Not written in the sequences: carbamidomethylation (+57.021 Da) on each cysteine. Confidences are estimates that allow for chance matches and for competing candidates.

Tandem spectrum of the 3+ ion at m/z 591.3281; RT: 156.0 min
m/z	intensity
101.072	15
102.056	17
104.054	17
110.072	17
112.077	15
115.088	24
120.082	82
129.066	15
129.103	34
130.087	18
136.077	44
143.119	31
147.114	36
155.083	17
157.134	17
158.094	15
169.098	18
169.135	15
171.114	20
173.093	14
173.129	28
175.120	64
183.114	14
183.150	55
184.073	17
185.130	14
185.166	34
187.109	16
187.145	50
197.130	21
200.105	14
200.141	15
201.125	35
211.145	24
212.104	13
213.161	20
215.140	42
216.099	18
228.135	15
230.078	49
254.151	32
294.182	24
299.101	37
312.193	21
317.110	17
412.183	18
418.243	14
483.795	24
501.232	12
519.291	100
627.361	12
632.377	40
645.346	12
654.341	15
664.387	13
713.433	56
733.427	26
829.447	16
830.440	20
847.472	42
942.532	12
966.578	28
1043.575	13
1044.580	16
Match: NDSLAPITLNTITAATR
Probability: 99%
Mods: none; Molecular formula: C75H130N22O27; Matched intensity: 33%; Bonds covered: 9 of 16; Neutral mass: 1770.962 Da; Residues the ladder does not order: N1-D2, L4-A5, P6-L9, A14-T16
Peaks accounted for: y5 = 519.291 | y1 = 175.120 | b2 = 230.078 | y8 = 847.472 | y6 = 632.377 | b3-H2O = 299.101 | y7 = 733.427 | int(PIT-H2O) = 294.182 | int(PIT) = 312.193 | y8-NH3 = 830.440 | b4-H2O = 412.183 | b3 = 317.110 | y10-NH3 = 1044.580 | y1-NH3 = 158.094 | y4 = 418.243 | y10-H2O = 1043.575 | b5 = 501.232 | y12-H2O²⁺ = 627.361 | y9-H2O = 942.532

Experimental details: Sample from Homo sapiens. The sample: method: Q Exactive, LC-MS/MS. Acquired with HCD fragmentation.